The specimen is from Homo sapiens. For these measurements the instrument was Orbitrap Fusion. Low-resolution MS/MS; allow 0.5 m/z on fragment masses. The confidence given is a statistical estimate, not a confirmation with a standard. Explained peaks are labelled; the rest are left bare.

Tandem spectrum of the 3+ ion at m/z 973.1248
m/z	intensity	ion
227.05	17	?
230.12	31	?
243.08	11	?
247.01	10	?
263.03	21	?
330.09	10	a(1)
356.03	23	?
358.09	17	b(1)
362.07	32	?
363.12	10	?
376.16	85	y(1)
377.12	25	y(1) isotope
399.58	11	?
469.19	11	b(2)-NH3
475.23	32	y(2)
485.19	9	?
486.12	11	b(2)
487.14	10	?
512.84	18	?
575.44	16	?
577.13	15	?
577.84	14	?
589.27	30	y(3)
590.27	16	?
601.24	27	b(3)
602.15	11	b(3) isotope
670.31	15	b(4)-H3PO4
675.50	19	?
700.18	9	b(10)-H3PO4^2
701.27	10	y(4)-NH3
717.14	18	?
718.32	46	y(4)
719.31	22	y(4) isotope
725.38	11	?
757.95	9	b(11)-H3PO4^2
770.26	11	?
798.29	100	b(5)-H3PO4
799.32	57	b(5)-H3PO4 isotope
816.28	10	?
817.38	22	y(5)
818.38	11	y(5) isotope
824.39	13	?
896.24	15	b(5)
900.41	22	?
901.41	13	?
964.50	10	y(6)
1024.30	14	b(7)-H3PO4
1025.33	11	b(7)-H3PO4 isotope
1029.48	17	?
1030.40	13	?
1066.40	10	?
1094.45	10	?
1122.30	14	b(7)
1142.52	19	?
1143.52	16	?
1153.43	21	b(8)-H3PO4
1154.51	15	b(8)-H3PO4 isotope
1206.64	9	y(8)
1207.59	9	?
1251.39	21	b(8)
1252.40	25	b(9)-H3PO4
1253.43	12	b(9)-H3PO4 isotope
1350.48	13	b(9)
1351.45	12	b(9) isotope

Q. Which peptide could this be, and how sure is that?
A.
1) [+229.1629]-QQDS[+79.9663]QPEEVM[+15.9949]DVLEM[+15.9949]VENVK[+229.1629] | 0.99

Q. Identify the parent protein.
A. Pinin (PNN, Q9H307), residues 378 to 397.

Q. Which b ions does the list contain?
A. b1, b2, b3, b5, b7, b8 and b9.